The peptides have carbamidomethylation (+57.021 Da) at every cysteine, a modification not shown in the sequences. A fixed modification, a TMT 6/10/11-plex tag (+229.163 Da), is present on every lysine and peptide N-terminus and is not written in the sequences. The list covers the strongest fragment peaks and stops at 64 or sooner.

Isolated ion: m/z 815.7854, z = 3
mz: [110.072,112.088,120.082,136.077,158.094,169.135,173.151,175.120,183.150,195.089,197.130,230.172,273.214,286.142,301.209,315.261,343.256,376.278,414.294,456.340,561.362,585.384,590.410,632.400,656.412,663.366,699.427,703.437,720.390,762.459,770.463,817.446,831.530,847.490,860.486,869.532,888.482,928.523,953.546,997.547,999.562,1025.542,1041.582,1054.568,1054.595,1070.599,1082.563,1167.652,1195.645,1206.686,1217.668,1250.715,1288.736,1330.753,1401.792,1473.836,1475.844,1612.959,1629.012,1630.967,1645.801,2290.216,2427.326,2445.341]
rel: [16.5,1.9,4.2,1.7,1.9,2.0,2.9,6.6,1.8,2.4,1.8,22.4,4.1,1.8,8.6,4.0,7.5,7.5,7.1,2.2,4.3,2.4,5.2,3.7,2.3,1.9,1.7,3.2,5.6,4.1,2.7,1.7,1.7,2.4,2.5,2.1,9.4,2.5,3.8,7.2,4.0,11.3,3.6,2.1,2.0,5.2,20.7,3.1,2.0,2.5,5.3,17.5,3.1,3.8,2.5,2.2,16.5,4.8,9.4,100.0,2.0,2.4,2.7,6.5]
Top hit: AQSFGPAHGIPVTPAELGLTPR, almost certain, 99%
PTMs: only the fixed ones; Molecular formula: C108[13C]4H178N29[15N]O31; Calculated monoisotopic mass: 2444.3379 Da; Intensity explained: 40%; Cleavages seen: 12 of 21; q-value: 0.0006; Source protein: Response regulator transcription factor (H16_A3043, Q0K7A3); Residues whose order the peaks leave open: Q2-F4, P11-V12, P14-E16, L17-P21
Explained peaks: {"immonium H": 110.072, "immonium R-NH3": 112.088, "immonium F": 120.082, "y1-NH3": 158.094, "y1": 175.120, "whole tag": 230.172, "a1": 273.214, "b1": 301.209, "y6": 656.412, "b4": 663.366, "b5": 720.390, "b6": 817.446, "a7": 860.486, "b7": 888.482, "y9": 953.546, "a8": 997.547, "b8": 1025.542, "a9": 1054.568, "y10": 1054.595, "b9": 1082.563, "a10": 1167.652, "b10": 1195.645, "y12": 1250.715, "precursor": 2445.341}

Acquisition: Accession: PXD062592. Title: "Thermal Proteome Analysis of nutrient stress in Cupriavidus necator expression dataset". The sample was prepared from Cupriavidus necator H16. Sample conditions: strain: H16; material: cells. Protease for the digest: trypsin. Instrument | Q Exactive. Fragments with a clear isotope pattern were recalculated as singly charged ions.